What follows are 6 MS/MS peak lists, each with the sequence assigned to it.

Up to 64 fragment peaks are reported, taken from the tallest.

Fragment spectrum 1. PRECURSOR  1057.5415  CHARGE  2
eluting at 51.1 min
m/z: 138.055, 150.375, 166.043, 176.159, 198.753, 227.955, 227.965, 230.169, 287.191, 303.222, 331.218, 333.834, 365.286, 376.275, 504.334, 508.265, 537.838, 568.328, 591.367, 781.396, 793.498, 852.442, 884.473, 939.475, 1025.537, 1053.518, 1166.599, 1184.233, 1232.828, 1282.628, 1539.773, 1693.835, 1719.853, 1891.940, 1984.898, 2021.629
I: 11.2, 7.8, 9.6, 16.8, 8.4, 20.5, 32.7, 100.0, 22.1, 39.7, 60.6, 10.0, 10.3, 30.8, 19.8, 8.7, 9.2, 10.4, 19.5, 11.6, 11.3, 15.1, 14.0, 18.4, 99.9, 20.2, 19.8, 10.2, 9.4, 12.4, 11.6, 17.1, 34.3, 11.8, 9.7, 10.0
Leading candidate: [TMT6plex]-TPM[Oxidation]GSIDLNSC[Carbamidomethyl]TSQK[TMT6plex] selected as M+1
Chance of being right: 85%
Could also be: [TMT6plex]-TP[Oxidation]MGSIDLNSC[Carbamidomethyl]TSQK[TMT6plex] selected as M+1 (10%)
The site of the modification is ambiguous.
Ion assignments for the first candidate: 230.169 whole tag | 303.222 a1 | 331.218 b1 | 376.275 y1 | 504.334 y2 | 568.328 b4-CH4SO | 591.367 y3 | 852.442 y5 | 939.475 y6 | 1053.518 y7 | 1166.599 y8

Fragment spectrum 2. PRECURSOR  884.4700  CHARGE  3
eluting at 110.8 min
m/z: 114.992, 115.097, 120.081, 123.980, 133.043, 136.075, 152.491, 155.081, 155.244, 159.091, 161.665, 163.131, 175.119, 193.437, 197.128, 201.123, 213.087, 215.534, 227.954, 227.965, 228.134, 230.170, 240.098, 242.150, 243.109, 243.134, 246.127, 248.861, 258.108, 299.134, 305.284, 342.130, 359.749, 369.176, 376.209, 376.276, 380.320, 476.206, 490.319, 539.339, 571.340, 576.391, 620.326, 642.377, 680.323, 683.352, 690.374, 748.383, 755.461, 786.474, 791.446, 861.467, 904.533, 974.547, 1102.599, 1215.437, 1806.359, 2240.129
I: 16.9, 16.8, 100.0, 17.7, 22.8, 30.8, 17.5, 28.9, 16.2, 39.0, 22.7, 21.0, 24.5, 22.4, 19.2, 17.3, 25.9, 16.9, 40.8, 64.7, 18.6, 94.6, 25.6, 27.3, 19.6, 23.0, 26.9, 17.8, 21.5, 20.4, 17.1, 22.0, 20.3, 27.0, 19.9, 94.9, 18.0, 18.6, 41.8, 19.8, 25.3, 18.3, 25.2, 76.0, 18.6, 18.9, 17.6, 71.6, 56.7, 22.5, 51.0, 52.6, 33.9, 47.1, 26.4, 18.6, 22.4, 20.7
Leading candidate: [TMT6plex]-DFQQLLQC[Carbamidomethyl]LENQISDVNK[TMT6plex] selected as M+1
Chance of being right: 98%
Ion assignments: 120.081 Imm-F | 133.043 Imm-C(cam) | 230.170 whole tag | 376.276 y1 | 490.319 y2 | 620.326 b3 | 748.383 b4 | 791.446 y5 | 861.467 b5 | 904.533 y6 | 974.547 b6

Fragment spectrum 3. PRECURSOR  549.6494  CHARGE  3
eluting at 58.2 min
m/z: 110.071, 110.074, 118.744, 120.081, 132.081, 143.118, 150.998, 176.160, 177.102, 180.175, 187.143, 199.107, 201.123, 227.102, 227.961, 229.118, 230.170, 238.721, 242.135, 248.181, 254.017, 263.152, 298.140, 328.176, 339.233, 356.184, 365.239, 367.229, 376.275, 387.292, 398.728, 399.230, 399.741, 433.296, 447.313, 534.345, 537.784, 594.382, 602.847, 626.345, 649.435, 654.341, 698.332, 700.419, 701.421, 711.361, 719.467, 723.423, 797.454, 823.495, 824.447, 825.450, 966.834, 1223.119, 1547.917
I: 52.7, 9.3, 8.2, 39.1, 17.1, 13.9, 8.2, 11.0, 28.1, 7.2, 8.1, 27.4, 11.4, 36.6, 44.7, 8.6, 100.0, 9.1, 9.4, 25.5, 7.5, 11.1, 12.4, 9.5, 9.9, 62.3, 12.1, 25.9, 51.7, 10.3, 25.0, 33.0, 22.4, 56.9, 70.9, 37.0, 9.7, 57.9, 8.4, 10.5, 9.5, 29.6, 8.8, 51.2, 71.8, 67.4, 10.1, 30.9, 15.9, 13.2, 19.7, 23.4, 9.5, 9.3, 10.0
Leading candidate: [TMT6plex]-HTGEGIVEFAK[TMT6plex] selected as M+1
Chance of being right: 99%
Ion assignments: 110.071 Imm-H | 120.081 Imm-F | 230.170 whole tag | 263.152 b3++ | 339.233 a1 | 356.184 b5++ | 367.229 b1 | 376.275 y1 | 447.313 y2 | 594.382 y3 | 626.345 a4 | 654.341 b4 | 711.361 b5 | 723.423 y4 | 824.447 b6 | 825.450 b6 isotope

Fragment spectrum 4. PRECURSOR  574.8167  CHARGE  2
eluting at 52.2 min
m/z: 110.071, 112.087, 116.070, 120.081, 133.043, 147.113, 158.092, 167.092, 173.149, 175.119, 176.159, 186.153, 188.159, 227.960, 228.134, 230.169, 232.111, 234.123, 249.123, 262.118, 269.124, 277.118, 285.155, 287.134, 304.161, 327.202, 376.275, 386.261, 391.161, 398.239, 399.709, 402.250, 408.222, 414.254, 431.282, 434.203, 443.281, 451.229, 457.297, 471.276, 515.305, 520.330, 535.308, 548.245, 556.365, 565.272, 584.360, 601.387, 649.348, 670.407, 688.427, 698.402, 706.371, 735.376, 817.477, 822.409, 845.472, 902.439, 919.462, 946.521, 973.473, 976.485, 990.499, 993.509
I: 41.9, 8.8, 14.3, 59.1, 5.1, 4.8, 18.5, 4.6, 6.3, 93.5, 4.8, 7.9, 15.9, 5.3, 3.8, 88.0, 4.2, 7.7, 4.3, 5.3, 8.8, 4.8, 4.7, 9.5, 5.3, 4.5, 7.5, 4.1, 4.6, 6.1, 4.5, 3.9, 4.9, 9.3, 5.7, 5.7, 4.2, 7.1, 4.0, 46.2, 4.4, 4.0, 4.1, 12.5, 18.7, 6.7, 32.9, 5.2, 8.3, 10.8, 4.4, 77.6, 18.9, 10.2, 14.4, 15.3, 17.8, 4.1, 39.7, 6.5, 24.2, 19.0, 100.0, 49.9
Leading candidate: [TMT6plex]-PSGINFER
Chance of being right: 99%
Ion assignments: 112.087 Imm-R-NH3 | 120.081 Imm-F | 158.092 y1-NH3 | 175.119 y1 | 228.134 IN internal | 230.169 whole tag | 234.123 NF-CO internal | 249.123 FE-CO internal | 262.118 NF internal | 277.118 FE internal | 285.155 GIN internal | 287.134 y2-NH3 | 304.161 y2 | 386.261 a2 | 391.161 NFE internal | 414.254 b2 | 434.203 y3-NH3 | 443.281 a3 | 451.229 y3 | 471.276 b3 | 548.245 y4-NH3 | 556.365 a4 | 565.272 y4 | 584.360 b4 | 670.407 a5 | 698.402 b5 | 735.376 y6 | 817.477 a6 | 822.409 y7 | 845.472 b6

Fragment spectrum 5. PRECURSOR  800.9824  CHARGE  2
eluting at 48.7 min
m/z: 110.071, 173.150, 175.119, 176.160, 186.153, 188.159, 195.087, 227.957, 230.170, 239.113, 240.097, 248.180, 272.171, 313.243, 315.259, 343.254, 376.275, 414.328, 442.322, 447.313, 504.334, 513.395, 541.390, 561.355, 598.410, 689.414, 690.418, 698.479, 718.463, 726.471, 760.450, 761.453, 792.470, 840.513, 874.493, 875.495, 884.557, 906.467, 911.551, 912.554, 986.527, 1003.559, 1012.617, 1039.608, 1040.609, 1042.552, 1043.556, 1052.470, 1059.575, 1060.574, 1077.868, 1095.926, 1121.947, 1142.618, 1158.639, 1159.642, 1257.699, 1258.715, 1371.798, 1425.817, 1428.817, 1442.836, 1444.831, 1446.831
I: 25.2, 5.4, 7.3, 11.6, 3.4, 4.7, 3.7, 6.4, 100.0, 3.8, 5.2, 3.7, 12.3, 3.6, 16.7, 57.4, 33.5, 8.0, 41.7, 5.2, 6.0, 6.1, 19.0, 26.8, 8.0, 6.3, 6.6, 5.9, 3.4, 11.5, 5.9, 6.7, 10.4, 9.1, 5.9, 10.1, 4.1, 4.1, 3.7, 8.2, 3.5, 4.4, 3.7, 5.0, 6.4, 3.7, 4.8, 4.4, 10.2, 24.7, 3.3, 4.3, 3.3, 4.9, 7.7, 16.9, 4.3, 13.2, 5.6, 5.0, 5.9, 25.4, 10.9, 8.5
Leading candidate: [TMT6plex]-LVVGQNAQGQK[TMT6plex] selected as M+1
Chance of being right: 99%
Ion assignments: 230.170 whole tag | 315.259 a1 | 343.254 b1 | 376.275 y1 | 414.328 a2 | 442.322 b2 | 504.334 y2 | 513.395 a3 | 541.390 b3 | 561.355 y3 | 598.410 b4 | 689.414 y4 | 690.418 y4 isotope | 698.479 a5 | 726.471 b5 | 760.450 y5 | 761.453 y5 isotope | 840.513 b6 | 874.493 y6 | 875.495 y6 isotope | 911.551 b7 | 912.554 b7 isotope | 1039.608 b8 | 1040.609 b8 isotope | 1042.552 y8-NH3 | 1043.556 y8-NH3 isotope | 1059.575 y8 | 1060.574 y8 isotope | 1158.639 y9 | 1159.642 y9 isotope | 1257.699 y10

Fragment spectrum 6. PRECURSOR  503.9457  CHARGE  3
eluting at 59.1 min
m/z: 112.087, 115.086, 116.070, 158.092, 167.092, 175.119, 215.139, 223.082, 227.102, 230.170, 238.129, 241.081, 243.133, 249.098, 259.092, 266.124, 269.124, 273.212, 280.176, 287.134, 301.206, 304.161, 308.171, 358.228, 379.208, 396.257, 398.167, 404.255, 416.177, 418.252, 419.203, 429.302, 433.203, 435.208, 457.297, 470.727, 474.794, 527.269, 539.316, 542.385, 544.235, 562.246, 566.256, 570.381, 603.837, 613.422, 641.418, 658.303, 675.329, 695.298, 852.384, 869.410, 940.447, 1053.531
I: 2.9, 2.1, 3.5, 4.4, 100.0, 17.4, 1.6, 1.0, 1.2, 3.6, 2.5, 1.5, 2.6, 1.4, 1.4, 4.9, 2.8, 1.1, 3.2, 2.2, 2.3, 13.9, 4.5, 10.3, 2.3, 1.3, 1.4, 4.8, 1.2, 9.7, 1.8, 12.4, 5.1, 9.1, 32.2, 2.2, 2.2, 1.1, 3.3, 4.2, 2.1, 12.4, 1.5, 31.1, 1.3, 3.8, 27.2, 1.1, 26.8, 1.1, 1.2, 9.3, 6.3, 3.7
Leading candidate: [TMT6plex]-AGVLAH[Carbamidomethyl]LEEER
Chance of being right: 90%
Ion assignments: 112.087 Imm-R-NH3 | 158.092 y1-NH3 | 175.119 y1 | 215.139 LE-CO internal | 230.170 whole tag | 238.129 AH[Carbamidomethyl]-CO internal | 241.081 EE-H2O internal | 243.133 LE internal | 259.092 EE internal | 266.124 AH[Carbamidomethyl] internal | 273.212 a1 | 280.176 H[Carbamidomethyl]L-CO internal | 287.134 y2-NH3 | 301.206 b1 | 304.161 y2 | 308.171 H[Carbamidomethyl]L internal | 358.228 b2 | 379.208 LAH[Carbamidomethyl] internal | 416.177 y3-NH3 | 418.252 b6++ | 429.302 a3 | 433.203 y3 | 435.208 y6++ | 457.297 b3 | 470.727 y7++ | 474.794 b7++ | 527.269 y8++ | 539.316 b8++ | 542.385 a4 | 544.235 y4-H2O | 562.246 y4 | 566.256 H[Carbamidomethyl]LEE internal | 570.381 b4 | 603.837 b9++ | 613.422 a5 | 641.418 b5 | 658.303 y5-NH3 | 675.329 y5 | 852.384 y6-NH3 | 869.410 y6 | 940.447 y7 | 1053.531 y8

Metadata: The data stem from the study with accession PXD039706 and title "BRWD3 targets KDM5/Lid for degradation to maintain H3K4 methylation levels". Taxon: Drosophila melanogaster. Experimental condition: material: embryos; time: 18-24 h after egg laying; extract: anti-HA immunoprecipitation; mixed conditions: BRWD3-HA IP and Oregon-R control IP, 3 replicates each. The protease here was trypsin. The measurements used Orbitrap Fusion as the mass spectrometer and HCD for fragmentation.